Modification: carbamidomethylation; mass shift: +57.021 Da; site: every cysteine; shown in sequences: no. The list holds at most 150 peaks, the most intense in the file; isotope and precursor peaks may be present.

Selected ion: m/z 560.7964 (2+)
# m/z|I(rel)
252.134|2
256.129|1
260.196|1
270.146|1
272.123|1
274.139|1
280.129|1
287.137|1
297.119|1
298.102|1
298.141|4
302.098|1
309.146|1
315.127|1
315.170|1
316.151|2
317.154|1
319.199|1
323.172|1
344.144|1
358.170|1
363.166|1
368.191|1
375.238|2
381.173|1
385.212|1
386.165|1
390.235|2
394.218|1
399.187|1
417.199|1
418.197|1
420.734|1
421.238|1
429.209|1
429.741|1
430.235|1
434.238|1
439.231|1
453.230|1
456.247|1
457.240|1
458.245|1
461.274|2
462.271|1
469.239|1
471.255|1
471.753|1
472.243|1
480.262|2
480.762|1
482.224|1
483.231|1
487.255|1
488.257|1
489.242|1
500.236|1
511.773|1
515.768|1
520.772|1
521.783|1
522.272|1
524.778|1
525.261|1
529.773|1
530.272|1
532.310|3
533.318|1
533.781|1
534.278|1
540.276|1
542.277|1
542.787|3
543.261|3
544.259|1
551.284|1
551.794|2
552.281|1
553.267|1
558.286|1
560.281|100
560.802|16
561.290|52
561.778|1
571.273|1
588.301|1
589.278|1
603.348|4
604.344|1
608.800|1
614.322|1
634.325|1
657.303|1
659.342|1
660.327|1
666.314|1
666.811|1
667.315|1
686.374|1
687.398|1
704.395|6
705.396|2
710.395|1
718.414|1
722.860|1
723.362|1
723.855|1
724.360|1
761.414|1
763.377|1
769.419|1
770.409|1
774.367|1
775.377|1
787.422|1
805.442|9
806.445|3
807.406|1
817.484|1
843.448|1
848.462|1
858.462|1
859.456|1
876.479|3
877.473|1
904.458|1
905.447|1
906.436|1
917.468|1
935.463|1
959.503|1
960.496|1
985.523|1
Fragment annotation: 561.290 a6; 560.802 precursor^2; 805.442 y9; 704.395 y8; 603.348 y7; 298.141 b3-H2O; 806.445 y9 isotope; 532.310 y6; 876.479 y10; 316.151 b3; 705.396 y8 isotope; 480.262 y11-H2O^2; 551.794 precursor-H2O^2; 390.235 y4; 461.274 y5; 500.236 b5-H2O; 480.762 y11-H2O^2 isotope; 319.199 y3; 417.199 b4; 429.741 y10-H2O^2; 399.187 b4-H2O; 858.462 y10-H2O; 274.139 int TAT; 256.129 int TAT-H2O; 571.273 b6-H2O; 394.218 y9-H2O^2; 533.318 y6 isotope; 430.235 y10-NH3^2; 315.170 int TAAA; 660.327 b7; 589.278 b6; 317.154 b3 isotope
Proposed peptide: [Acetyl]-TTATTAAAAATK
How sure: secure, 99%
PTMs: acetylation on the N-terminus
Share of listed intensity explained: 44%
Measured neutral mass: 1119.578 Da
Stretches of unproven order: T1-T2, A10-K12

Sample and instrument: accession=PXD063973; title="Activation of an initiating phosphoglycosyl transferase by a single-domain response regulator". Taxonomy: Myxococcus xanthus DK 1622. Conditions of this sample: strain: DK1622 background; material: cells. Enzymatic digestion was performed using trypsin. Measured on Orbitrap Exploris 480 (HCD).